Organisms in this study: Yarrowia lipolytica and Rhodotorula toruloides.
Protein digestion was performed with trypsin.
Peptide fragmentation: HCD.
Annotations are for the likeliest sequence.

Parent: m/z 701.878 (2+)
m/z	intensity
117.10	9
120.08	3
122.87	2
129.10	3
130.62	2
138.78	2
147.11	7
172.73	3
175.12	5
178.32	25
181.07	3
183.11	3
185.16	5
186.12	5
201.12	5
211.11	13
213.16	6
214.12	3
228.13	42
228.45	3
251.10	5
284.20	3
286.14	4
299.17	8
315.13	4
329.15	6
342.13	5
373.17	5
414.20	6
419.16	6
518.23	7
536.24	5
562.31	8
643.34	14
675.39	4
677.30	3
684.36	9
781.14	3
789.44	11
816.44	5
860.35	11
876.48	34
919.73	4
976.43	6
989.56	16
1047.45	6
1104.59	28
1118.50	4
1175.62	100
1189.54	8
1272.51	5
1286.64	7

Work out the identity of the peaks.
147.11 is y1 +K, 562.31 is y5, 675.39 is y6 +L, 789.44 is y7 +N, 876.48 is y8 +S, 989.56 is y9 +L, 1104.59 is y10 +D, 1175.62 is y11 +A, 228.13 is b2 +VQ, 299.17 is b3 +A, 414.20 is b4 +D, 129.10 is y1-H2O, 1286.64 is y12-NH3, 643.34 is y12-H2O^2, 211.11 is b2-NH3, 183.11 is internal-LS-H2O, 201.12 is internal-LS, 315.13 is internal-QAD

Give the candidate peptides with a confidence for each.
VQADLSNLNSTLK
Chance of being right: 99%

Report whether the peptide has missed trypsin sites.
No, none.

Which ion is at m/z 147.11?
At m/z 147.11: y1, corresponding to the last residue (K), charge 1+.

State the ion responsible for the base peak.
m/z 1175.62 is identified as y11, representing the last 11 residues (ADLSNLNSTLK), charge 1+.